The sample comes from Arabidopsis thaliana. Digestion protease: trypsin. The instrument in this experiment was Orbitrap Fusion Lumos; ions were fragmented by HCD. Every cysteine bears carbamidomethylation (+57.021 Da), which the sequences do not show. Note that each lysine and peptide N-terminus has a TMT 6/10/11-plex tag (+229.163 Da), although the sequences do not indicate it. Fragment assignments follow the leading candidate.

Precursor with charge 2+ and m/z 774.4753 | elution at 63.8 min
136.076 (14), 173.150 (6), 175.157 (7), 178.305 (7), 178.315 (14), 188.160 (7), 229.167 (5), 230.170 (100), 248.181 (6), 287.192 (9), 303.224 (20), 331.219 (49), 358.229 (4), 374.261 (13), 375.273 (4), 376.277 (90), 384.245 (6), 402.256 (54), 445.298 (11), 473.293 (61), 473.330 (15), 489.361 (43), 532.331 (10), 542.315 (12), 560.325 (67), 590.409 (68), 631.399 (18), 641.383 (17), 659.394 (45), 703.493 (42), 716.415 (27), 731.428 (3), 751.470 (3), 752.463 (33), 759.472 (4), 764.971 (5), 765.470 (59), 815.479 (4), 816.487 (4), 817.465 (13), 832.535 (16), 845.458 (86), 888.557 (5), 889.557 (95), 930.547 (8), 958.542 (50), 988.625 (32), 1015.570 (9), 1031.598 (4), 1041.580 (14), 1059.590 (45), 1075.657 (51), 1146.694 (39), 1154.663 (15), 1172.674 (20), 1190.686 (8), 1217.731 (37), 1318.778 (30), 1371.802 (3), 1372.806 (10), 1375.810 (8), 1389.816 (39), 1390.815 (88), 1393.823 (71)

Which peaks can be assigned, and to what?
376.277,y1
489.361,y2
590.409,y3
703.493,y4
832.535,y5
889.557,y6
988.625,y7
1075.657,y8
1146.694,y9
1217.731,y10
331.219,b1
402.256,b2
473.293,b3
560.325,b4
659.394,b5
716.415,b6
845.458,b7
958.542,b8
1059.590,b9
1172.674,b10
384.245,b2-H2O
542.315,b4-H2O
641.383,b5-H2O
1041.580,b9-H2O
1154.663,b10-H2O
303.224,a1
374.261,a2
445.298,a3
532.331,a4
631.399,a5
817.465,a7
930.547,a8
1031.598,a9
765.470,parent-H2O²⁺
230.170,whole tag

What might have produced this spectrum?
TAASVGEITLK [99%]

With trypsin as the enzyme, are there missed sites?
The peptide contains none.

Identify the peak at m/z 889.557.
Ion: y6. m/z: 889.557. Corresponds to the last 6 residues (GEITLK), charge 1+.

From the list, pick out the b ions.
b1, b2, b3, b4, b5, b6, b7, b8, b9 and b10.